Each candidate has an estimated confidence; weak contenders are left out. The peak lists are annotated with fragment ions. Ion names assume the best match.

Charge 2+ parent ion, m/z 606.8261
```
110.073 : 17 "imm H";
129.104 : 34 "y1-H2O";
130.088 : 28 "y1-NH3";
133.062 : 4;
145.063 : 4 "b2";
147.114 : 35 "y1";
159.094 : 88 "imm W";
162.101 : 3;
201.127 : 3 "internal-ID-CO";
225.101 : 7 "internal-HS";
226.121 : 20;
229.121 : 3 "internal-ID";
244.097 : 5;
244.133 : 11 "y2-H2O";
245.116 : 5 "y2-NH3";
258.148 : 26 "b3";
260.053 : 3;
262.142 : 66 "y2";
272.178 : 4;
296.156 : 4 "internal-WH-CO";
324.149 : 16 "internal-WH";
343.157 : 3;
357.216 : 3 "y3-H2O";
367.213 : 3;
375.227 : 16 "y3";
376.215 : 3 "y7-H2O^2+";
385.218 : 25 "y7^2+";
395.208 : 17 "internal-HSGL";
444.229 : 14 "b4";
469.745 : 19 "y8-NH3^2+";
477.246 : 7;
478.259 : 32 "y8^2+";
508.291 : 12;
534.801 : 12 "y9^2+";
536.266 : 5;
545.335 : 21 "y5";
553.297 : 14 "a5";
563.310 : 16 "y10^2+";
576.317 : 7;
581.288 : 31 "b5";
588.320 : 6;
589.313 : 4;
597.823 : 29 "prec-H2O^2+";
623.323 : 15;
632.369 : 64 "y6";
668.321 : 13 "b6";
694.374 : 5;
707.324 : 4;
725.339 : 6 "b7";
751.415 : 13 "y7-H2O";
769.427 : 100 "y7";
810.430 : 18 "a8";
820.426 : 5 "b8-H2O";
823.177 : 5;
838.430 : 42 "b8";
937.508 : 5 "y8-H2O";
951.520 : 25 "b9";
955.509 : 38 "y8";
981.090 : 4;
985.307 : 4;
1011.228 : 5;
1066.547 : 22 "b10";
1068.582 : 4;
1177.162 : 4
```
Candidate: SGLWHSGLIDK
Certainty: 99%
Next best: none
Bond coverage: 10 of 10
Protein's organism: Homo sapiens
Precursor neutral mass: 1211.638 Da
Order not shown by the fragments: none

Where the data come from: Sample from Homo sapiens. Fragmentation | HCD.